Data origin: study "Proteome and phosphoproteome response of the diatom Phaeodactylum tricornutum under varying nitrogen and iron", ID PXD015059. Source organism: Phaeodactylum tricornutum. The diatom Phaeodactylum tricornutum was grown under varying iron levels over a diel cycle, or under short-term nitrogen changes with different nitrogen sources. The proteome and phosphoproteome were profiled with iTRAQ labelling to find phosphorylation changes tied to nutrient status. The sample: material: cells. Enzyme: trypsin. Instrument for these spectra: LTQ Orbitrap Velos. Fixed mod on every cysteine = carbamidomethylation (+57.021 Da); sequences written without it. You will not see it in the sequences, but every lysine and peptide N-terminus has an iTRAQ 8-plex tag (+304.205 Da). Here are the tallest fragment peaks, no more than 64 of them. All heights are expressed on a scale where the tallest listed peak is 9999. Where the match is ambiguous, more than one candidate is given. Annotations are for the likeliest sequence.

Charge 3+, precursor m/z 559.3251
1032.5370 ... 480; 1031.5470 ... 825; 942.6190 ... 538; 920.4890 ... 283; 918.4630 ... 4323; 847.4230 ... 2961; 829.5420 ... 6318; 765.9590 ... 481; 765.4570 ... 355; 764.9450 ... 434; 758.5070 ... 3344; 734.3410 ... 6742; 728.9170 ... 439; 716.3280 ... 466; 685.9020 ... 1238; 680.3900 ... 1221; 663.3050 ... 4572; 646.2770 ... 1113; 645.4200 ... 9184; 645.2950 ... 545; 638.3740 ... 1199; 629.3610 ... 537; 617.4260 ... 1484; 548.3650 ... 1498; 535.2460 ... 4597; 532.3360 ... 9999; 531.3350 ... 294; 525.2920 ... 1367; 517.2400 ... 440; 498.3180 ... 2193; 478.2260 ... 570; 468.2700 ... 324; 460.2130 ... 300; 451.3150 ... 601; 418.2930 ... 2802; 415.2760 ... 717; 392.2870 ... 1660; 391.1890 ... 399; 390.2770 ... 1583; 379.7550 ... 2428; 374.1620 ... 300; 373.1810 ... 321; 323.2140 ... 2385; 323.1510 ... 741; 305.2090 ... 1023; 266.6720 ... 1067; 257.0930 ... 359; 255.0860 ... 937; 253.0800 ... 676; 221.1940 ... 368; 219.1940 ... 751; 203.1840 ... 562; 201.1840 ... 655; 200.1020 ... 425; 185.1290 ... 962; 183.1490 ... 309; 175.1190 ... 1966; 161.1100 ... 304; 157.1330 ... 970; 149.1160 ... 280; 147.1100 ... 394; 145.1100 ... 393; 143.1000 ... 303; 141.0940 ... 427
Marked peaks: 175.1190 [y1], 391.1890 [y3], 478.2260 [y4], 535.2460 [y5], 663.3050 [y6], 734.3410 [y7], 847.4230 [y8], 918.4630 [y9], 1031.5470 [y10], 418.2930 [b1], 532.3360 [b2], 645.4200 [b3], 758.5070 [b4], 829.5420 [b5], 942.6190 [b6], 373.1810 [y3-18], 374.1620 [y3-17], 460.2130 [y4-18], 517.2400 [y5-18], 645.2950 [y6-18], 646.2770 [y6-17], 323.1510 [y6-18^2], 716.3280 [y7-18], 617.4260 [a3], 157.1330 [LA-28 internal], 185.1290 [LA internal], 200.1020 [AQ internal]
First choice: INILAIAQGSSER (prob. 99%)
Modified residues: only the fixed ones; Formula: C65[13C]7H126N21[15N]O23; Monoisotopic mass: 1674.9571 Da; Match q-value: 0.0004; Source protein: aspartate kinase (PTTT1_LOCUS14573, A0A8J9S651); Position in protein: 295-307; Organism: Phaeodactylum tricornutum; Neutral mass: 1674.953 Da; Residues whose order the peaks leave open: S11-E12